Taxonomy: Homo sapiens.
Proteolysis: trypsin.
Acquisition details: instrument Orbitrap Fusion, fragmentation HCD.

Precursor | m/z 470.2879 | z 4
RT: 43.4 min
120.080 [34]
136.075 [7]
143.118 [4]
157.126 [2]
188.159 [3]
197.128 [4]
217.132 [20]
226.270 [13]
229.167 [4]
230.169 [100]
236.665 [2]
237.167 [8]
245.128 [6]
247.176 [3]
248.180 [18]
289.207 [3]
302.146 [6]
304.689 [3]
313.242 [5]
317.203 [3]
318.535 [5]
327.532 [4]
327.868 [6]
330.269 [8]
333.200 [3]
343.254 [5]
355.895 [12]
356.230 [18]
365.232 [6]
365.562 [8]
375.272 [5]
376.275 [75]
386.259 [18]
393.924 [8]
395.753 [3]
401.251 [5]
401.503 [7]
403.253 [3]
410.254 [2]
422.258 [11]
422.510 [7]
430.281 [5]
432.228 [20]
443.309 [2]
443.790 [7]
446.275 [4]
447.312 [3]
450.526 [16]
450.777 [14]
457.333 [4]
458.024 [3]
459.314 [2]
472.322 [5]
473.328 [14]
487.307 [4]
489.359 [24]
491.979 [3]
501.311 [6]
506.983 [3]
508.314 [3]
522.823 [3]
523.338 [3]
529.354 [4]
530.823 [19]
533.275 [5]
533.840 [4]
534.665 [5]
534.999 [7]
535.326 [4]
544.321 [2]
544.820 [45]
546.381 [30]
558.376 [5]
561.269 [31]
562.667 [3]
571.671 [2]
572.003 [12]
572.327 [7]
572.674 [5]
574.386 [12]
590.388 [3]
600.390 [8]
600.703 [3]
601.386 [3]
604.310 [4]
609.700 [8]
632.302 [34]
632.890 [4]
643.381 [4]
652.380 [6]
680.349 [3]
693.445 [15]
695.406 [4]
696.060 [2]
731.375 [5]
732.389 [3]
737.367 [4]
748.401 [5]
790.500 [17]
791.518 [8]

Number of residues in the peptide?
Peptide length = 11 residues.

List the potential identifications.
[TMT6plex]-SDEAVK[TMT6plex]PFGLK[TMT6plex]
Posterior probability: 99%
Lower-ranked matches: n/a

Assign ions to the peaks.
120.08 is Imm-F; 230.17 is cleaved tag; 289.21 is a1; 302.15 is int(PFG); 317.20 is b1; 376.28 is y1; 395.75 is y5++; 432.23 is b2; 489.36 is y2; 529.35 is y3-NH3; 533.28 is a3; 544.82 is b6++; 546.38 is y3; 561.27 is b3; 574.39 is y6++; 604.31 is a4; 632.30 is b4; 693.45 is y4; 731.38 is b5; 790.50 is y5

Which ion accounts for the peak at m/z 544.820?
You are looking at b6++ at m/z 544.820, which corresponds to the first 6 residues (SDEAVK), charge 2+.

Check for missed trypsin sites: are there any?
There are none.